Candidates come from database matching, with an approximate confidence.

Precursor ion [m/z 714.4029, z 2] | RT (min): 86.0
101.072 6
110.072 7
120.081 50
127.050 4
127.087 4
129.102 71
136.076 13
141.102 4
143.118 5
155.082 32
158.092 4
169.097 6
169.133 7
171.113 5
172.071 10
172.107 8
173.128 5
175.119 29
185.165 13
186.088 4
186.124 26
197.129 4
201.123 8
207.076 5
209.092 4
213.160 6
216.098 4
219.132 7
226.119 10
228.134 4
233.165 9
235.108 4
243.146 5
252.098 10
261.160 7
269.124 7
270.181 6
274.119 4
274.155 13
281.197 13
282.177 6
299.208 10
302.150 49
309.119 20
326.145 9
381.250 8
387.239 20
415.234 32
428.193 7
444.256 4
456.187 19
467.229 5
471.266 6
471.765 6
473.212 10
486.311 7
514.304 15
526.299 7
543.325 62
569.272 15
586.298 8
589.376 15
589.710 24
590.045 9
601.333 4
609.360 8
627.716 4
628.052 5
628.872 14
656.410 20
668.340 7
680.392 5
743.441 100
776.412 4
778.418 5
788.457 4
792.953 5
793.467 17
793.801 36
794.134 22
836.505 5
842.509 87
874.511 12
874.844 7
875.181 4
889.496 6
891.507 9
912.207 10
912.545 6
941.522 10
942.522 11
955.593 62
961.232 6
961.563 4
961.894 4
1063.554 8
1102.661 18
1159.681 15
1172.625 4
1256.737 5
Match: GNPGFLVSIPASLR
Match probability: 95%
Runners-up: none found
Bond coverage: 9 of 13
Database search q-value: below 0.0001
Protein: Phosphotransferase (MXAN_2042, Q1DAQ2)
Order not shown by the fragments: G1-N2, P10-L13
Annotation:
ion	m/z
imm. F	120.08
int PG-CO	127.09
int PA-CO	141.10
int PG	155.08
y1-NH3	158.09
int PA	169.10
b2	172.07
int SI-CO	173.13
y1	175.12
int LV-CO	185.17
int SI	201.12
int LV	213.16
int FL-CO	233.17
b3-NH3	252.10
int FL	261.16
b3	269.12
int PGF	302.15
b4-NH3	309.12
b4	326.15
int PGFL	415.23
b5-NH3	456.19
b5	473.21
int PGFLV	514.30
y5-NH3	526.30
y5	543.33
b6-NH3	569.27
b6	586.30
int PGFLVS	601.33
y12^2	628.87
y6	656.41
b7-NH3	668.34
y7	743.44
y8	842.51
y9	955.59
y10	1102.66
y11	1159.68
y12	1256.74

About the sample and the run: Taxonomy: Myxococcus xanthus DK 1622. Recorded for this sample: strain: DK1622 derivative. Proteins were cut into peptides with trypsin. Tandem mass spectra were obtained on Q Exactive.